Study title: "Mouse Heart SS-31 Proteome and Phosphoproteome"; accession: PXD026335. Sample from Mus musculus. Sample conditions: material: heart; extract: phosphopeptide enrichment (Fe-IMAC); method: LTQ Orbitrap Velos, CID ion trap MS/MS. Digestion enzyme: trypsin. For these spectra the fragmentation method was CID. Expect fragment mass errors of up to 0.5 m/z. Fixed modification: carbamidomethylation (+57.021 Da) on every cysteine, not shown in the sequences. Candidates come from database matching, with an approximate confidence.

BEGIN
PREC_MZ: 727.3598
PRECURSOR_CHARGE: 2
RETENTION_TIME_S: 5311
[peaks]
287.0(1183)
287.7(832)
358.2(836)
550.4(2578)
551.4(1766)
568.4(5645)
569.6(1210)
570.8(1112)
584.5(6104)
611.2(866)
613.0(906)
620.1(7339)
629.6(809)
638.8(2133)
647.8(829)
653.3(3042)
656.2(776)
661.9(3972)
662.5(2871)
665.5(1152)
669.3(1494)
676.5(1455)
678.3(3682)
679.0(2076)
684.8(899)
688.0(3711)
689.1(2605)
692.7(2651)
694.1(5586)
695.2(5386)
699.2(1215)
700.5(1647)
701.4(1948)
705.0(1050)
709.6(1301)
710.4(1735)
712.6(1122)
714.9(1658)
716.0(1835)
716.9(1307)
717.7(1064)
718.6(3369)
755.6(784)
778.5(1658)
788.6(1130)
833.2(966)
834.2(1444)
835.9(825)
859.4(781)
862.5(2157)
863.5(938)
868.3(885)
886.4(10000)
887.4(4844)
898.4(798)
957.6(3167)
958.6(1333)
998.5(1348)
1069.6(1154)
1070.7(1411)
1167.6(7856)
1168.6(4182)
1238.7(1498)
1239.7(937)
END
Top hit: SQAPLAPIHT(ph)PEL - 99%
Theoretical neutral mass: 1452.7014 Da | Matched intensity: 56% | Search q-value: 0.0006 | Source protein: Popeye domain-containing protein 2 (Popdc2, Q9ES82) | Protein positions: 355-367 | Protein's organism: Mus musculus | Precursor neutral mass: 1452.705 Da | Order taken from the database: S1-Q2, H9-T10, P11-E12
Fragment annotation: [(287.0, "b3"), (358.2, "y3"), (550.4, "b6-H2O"), (568.4, "b6"), (569.6, "b6 isotope"), (584.5, "y10(2+)"), (613.0, "b12-H3PO4(2+)"), (620.1, "y11(2+)"), (661.9, "b12(2+)"), (665.5, "b7"), (676.5, "y5"), (678.3, "precursor-H3PO4(2+)"), (718.6, "precursor-H2O(2+)"), (778.5, "b8"), (788.6, "y7-H3PO4"), (859.4, "y8-H3PO4"), (886.4, "y7"), (887.4, "y7 isotope"), (898.4, "b9-NH3"), (957.6, "y8"), (958.6, "y8 isotope"), (998.5, "b10-H3PO4"), (1069.6, "y10-H3PO4"), (1070.7, "y9"), (1167.6, "y10"), (1168.6, "y10 isotope"), (1238.7, "y11"), (1239.7, "y11 isotope")]